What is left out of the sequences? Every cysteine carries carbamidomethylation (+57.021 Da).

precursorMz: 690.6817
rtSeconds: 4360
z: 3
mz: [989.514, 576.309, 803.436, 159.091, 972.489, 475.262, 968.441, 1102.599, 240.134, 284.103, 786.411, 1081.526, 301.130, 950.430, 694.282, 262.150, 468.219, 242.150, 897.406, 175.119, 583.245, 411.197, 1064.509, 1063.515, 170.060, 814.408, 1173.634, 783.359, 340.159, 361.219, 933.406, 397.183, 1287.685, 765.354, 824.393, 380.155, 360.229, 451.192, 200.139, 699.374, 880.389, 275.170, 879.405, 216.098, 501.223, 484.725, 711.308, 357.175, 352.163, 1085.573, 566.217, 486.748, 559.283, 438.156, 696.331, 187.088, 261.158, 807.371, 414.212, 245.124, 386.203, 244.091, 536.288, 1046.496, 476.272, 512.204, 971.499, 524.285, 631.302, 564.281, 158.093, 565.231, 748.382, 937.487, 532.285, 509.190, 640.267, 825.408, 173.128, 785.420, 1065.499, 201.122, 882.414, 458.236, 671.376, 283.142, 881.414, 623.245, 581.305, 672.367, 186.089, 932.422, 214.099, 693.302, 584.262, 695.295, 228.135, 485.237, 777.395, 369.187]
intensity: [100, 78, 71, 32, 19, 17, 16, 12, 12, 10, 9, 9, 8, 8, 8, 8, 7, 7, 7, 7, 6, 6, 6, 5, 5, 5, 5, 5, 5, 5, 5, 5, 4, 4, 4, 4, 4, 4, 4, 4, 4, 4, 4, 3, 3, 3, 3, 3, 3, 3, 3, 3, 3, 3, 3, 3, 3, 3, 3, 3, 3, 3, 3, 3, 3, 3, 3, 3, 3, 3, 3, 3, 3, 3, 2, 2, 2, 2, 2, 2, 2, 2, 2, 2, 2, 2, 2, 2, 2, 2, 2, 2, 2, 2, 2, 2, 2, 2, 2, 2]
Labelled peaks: y1 175.119 | y2 262.150 | y3 361.219 | y4 475.262 | y5 576.309 | y7 803.436 | y8 989.514 | y9 1102.599 | y10 1173.634 | y11 1287.685 | b4 386.203 | b9 783.359 | b10 897.406 | b11 968.441 | b12 1081.526 | y1-NH3 158.093 | y2-NH3 245.124 | y4-NH3 458.236 | y5-NH3 559.283 | y6-H2O 671.376 | y6-NH3 672.367 | y7-NH3 786.411 | y8-H2O 971.499 | y8-NH3 972.489 | y8-NH3 2+ 486.748 | y9-NH3 1085.573 | y14-NH3 2+ 748.382 | b3-H2O 240.134 | b8-NH3 695.295 | b9-H2O 765.354 | b11-H2O 950.430 | b12-H2O 1063.515 | internal SL-CO 173.128 | internal AN 186.089 | internal NI-CO 200.139 | internal SL 201.122 | internal TN 216.098 | internal NI 228.135 | internal LQ 242.150 | internal QD 244.091 | internal GPGA 283.142 | internal WN 301.130 | internal PGAN 340.159 | internal LQD 357.175 | internal PGANA 411.197 | internal IWN 414.212 | internal PGANAI 524.285 | W immonium 159.091
Proposed peptide: GSLQDGPGANAIWNITNVSR
Posterior probability: 99%
Also possible: none found
PTMs: none
Matched intensity: 75%
Backbone bonds with an ion: 11 of 19
From protein: Thiol oxidoreductase (PBR_0669, D8DZR2)
Residues: 330-349
Protein's organism: Segatella baroniae
Precursor neutral mass: 2069.023 Da
Order taken from the database: G1-Q4, D5-A9, N14-I15

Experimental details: Sample from Segatella baroniae B14. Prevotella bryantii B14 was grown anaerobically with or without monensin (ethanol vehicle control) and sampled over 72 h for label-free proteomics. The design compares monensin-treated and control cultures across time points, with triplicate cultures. Protease used: trypsin. The peptide ions were fragmented by HCD; the mass spectrometer was Q Exactive HF.